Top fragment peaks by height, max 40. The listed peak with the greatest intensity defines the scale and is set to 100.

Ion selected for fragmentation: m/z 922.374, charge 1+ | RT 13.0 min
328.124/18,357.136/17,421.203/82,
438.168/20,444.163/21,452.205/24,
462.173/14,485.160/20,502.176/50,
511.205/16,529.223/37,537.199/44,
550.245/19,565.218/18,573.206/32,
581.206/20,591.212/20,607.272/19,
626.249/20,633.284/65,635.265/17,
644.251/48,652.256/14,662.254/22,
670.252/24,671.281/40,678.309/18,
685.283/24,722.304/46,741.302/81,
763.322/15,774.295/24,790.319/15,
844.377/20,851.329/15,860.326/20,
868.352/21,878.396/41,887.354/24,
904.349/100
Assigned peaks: y4 at 421.203 | y6 at 633.284 | b5 at 502.176 | b8 at 741.302 | b7-H2O at 652.256 | internal PDPAA at 452.205
Peptide: SSDPDPAAY - secure
Mods: none; Molecular formula: C39H55N9O17; Intensity explained: 26%; Bond coverage: 3 of 8; Order taken from the database: S1-D3, P4-D5, P6-A8

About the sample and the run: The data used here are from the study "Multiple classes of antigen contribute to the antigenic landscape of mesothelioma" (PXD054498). The material is from Homo sapiens. Pleural effusion cells lysed; HLA class I complexes immunoprecipitated with W6/32 on Protein A resin, eluted with 10% acetic acid, filtered through a 5 kDa cutoff; Evosep One Whisper 20 SPD, timsTOF Pro 2 DDA with iRT peptides. Sample conditions: material: pleural effusion cells; clinical group: epithelioid malignant pleural mesothelioma; extract: HLA class I peptides (W6/32 immunoprecipitation). Sample preparation did not include digestion with a protease. The data come from Bruker Daltonics timsTOF series.